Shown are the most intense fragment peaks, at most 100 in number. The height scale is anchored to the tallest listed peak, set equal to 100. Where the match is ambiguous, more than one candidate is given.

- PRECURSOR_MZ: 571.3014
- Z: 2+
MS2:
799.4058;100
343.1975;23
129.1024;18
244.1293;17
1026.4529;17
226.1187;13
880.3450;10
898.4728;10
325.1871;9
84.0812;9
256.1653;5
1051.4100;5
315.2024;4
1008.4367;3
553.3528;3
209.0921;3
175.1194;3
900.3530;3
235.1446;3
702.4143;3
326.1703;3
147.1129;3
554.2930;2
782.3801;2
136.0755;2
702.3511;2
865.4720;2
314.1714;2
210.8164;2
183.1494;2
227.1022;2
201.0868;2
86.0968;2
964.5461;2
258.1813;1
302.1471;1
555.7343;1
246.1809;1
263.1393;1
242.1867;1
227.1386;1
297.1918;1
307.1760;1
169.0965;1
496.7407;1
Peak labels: 175.1194 [y1] | 702.3511 [y6] | 799.4058 [y7] | 898.4728 [y8] | 244.1293 [b2] | 343.1975 [b3] | 782.3801 [y7-NH3] | 226.1187 [b2-H2O] | 227.1022 [b2-NH3] | 325.1871 [b3-H2O] | 326.1703 [b3-NH3] | 315.2024 [a3] | 84.0812 [immonium K-NH3]
Putative peptide: DKVPENVNAR [highly likely, 90%]
Modified residues: none; Theoretical neutral mass: 1140.5887 Da; Precursor mass error: -0.4 ppm; Share of listed intensity explained: 65%; Backbone bonds with an ion: 4 of 9; Protein match: Bmp family protein (NVIE_007390, A0A060HE73); Protein's organism: Nitrososphaera viennensis

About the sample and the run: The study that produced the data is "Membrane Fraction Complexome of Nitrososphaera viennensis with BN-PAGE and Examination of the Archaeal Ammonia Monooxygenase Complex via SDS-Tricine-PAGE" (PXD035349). The biological material was derived from Nitrososphaera viennensis EN76. Sample conditions: strain: EN76; material: membrane fraction; medium: freshwater medium with ammonium chloride and pyruvate; setting: continuous bioreactor culture; extract: n-dodecyl-beta-D-maltoside solubilised membrane proteins, gel bands. Cleaved with trypsin. The instrument used was Q Exactive HF. Where isotope peaks gave a fragment's charge, it was converted to its singly charged m/z.